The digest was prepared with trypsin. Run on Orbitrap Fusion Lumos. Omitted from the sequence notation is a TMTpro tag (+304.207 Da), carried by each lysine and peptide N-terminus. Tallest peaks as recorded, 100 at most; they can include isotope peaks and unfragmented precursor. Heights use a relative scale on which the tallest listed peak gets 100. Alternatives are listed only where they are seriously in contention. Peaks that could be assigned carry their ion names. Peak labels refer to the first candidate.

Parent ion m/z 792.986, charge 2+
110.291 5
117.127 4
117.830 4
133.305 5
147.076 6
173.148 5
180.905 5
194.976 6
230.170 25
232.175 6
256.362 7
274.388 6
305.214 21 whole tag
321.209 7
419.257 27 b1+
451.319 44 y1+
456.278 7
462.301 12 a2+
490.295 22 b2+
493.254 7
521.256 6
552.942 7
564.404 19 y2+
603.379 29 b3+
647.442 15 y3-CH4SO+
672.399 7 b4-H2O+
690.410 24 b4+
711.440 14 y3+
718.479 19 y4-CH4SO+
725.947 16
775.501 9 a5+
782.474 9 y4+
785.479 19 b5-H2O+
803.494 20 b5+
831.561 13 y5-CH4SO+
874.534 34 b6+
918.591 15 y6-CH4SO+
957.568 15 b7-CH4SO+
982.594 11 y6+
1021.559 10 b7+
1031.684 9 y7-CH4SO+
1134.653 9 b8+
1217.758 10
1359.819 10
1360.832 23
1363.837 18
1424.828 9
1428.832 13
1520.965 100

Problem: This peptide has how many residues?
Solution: The peptide has 9 residues.

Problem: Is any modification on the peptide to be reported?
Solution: Reportable modification: yes; oxidation on M7.

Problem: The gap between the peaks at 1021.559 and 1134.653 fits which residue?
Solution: Between the peaks lies a gap of 113.094, matching leucine or isoleucine (L/I), for which the residue mass is 113.084.

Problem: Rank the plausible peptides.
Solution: NALSLAM(ox)LK [99%]

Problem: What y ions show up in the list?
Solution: y1, y2, y3, y4 and y6.